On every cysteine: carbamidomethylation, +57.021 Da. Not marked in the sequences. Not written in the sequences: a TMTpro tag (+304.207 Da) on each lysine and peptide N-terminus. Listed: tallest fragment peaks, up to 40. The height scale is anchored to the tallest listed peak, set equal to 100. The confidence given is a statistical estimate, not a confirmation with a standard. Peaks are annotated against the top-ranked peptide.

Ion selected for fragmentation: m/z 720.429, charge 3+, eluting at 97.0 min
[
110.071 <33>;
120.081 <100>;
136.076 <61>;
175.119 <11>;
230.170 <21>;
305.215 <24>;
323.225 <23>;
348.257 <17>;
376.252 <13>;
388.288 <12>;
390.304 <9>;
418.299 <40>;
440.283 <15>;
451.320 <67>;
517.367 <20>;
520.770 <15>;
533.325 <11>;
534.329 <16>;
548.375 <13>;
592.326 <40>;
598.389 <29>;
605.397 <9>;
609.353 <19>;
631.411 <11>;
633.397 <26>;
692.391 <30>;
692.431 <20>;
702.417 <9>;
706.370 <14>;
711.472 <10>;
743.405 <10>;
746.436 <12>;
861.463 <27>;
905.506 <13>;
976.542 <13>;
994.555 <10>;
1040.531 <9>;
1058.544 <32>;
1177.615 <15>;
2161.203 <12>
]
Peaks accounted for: 120.081 -> Imm-F, 451.320 -> y1, 598.389 -> y2, 305.215 -> cleaved tag, 905.506 -> b5-H2O, 976.542 -> b6-H2O, 711.472 -> y3, 994.555 -> b6
Putative IDs:
#1 QFLETAVNLQLFK | strong
Mods: only the fixed ones; Chemical formula: C89[13C]14H165N19[15N]4O26; Theoretical neutral mass: 2158.2647 Da; Matched intensity: 30%; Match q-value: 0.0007

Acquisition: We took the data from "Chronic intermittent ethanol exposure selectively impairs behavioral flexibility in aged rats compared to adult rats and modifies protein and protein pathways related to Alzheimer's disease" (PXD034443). In terms of species, the sample is from Rattus norvegicus. Sample conditions: material: hippocampus; time: young adult (8 weeks old at start); tmt mix: ethanol gavage and water gavage rats; fraction: 20. The peptides result from digestion with trypsin. Which instrument? Q Exactive HF.